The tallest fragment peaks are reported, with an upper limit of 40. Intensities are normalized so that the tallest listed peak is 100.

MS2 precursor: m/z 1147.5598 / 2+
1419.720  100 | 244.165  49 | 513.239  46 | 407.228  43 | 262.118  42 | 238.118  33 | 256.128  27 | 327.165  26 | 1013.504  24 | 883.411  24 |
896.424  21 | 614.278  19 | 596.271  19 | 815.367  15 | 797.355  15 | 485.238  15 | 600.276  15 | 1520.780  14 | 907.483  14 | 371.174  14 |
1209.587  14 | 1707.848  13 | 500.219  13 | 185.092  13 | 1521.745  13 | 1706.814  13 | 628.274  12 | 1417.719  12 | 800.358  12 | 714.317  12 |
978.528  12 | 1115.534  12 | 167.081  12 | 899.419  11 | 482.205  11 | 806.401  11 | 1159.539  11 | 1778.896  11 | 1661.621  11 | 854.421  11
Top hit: FNPSAAGETPLC[+57.0215]AASNTVVYPK
Confidence in the match: 90%
Mods: carbamidomethylation on C12; Molecular formula: C101H156N26O33S; Calculated monoisotopic mass: 2293.1049 Da; Mass error: +0.1 ppm; Share of listed intensity explained: 57%; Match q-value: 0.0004; Precursor neutral mass: 2293.105 Da
Ions assigned: PS-H2O internal 167.081, PS internal 185.092, PSA-H2O internal 238.118, y2 244.165, PSA internal 256.128, b2 262.118, PSAA internal 327.165, PLC[+57.0215] internal 371.174, y3 407.228, b5-NH3 500.219, PLC[+57.0215]AAS internal 600.276, b7-NH3 628.274, y8 907.483, y9 978.528, y11 1209.587, y13 1419.720, y14 1520.780, y16 1706.814

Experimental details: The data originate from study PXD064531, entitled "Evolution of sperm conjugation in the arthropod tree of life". Conditions of this sample: organism: Cuerna striata; material: spermatostyles (pooled from several males); extract: SDS-PAGE gel slice, in-gel tryptic digest; fraction: gel slice 4. Digest: trypsin. For these measurements the instrument was Orbitrap Fusion Lumos.